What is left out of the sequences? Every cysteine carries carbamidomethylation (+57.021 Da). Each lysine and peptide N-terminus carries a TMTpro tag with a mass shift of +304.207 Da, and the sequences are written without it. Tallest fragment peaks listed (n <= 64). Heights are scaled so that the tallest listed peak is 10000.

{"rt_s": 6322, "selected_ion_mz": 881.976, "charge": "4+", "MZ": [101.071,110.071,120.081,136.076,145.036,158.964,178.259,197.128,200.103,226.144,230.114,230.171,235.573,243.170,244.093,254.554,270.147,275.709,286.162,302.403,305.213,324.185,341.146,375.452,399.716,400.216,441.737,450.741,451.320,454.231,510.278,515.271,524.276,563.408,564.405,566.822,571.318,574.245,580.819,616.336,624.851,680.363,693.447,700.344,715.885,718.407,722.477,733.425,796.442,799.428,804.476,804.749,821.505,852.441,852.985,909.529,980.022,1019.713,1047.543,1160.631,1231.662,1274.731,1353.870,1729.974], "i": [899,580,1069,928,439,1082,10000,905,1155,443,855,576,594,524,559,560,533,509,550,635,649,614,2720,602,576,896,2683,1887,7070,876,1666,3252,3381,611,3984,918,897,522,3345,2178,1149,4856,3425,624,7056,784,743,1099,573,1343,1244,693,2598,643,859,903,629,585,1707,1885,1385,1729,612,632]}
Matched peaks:
- 451.320: y1
- 564.405: y2
- 693.447: y3
- 821.505: y4
- 1274.731: y8
- 571.318: b2
- 286.162: b2++
- 799.428: b4
- 400.216: b4++
- 450.741: b5++
- 1047.543: b6
- 524.276: b6++
- 1160.631: b7
- 580.819: b7++
- 1231.662: b8
- 616.336: b8++
- 680.363: b9++
- 715.885: b10++
- 980.022: b15++
- 804.476: y4-NH3
- 441.737: b5-H2O++
- 515.271: b6-H2O++
- 200.103: internal-AQ
- 230.114: internal-TQ
- 244.093: internal-DQ
- 341.146: internal-PDQ
- 454.231: internal-PDQL
- 101.071: imm. Q
- 110.071: imm. H
- 120.081: imm. F
- 136.076: imm. Y
- 305.213: intact tag
Best match: HELDTFLAQAVSTQLYEPDQLQELK, very strong, 99%
PTMs: only the fixed ones
Monoisotopic mass: 3523.8696 Da
Matched intensity: 68%
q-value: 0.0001
Protein match: Constitutive coactivator of PPAR-gamma-like protein 2 (Fam120c, Q8C3F2)
Residues: 780-804
Species: Mus musculus

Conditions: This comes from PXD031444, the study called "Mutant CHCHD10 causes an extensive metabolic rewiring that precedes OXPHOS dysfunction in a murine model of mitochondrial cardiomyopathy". The specimen is from Mus musculus. Conditions of this sample: material: heart. For digestion, trypsin was used. The instrument was Orbitrap Fusion Lumos, and the fragmentation method was HCD.